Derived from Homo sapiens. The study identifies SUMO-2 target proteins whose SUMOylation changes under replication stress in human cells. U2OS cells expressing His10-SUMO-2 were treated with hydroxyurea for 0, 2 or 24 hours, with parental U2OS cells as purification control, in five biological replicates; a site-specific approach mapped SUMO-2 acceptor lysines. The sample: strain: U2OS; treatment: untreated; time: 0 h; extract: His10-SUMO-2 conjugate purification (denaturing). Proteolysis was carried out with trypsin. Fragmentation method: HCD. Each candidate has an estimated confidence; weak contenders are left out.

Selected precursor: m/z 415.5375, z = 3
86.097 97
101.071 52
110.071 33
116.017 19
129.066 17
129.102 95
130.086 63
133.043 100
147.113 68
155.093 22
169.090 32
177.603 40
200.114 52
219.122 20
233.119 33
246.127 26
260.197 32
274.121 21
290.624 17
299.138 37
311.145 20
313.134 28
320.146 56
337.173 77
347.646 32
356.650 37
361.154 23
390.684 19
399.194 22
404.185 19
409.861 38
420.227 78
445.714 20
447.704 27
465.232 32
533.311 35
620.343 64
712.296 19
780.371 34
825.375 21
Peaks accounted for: 147.113: y1; 260.197: y2; 420.227: y3; 533.311: y4; 620.343: y5; 780.371: y6; 200.114: b1; 337.173: b2; 169.090: b2 2+; 465.232: b3; 233.119: b3 2+; 313.134: b4 2+; 712.296: b5; 356.650: b5 2+; 825.375: b6; 129.102: y1-H2O; 130.086: y1-NH3; 445.714: y7-H2O 2+; 320.146: b2-NH3; 347.646: b5-H2O 2+; 404.185: b6-H2O 2+; 409.861: precursor-NH3 3+; 246.127: IC(cam)-CO internal; 274.121: IC(cam) internal; 361.154: C(cam)SI internal; 86.097: immonium L/I; 101.071: immonium Q; 110.071: immonium H; 133.043: immonium C(cam)
Rank 1: (carb)-RHQC(cam)SIC(cam)LK
Confidence in the match: very high, 99%
Formula: C49H85N19O15S2
Precursor mass error: -0.6 ppm
Backbone bonds with an ion: 8 of 8
Source protein: Zinc finger protein 579 (ZNF579, Q8NAF0)
Taxon: Homo sapiens
Residues whose order the peaks leave open: none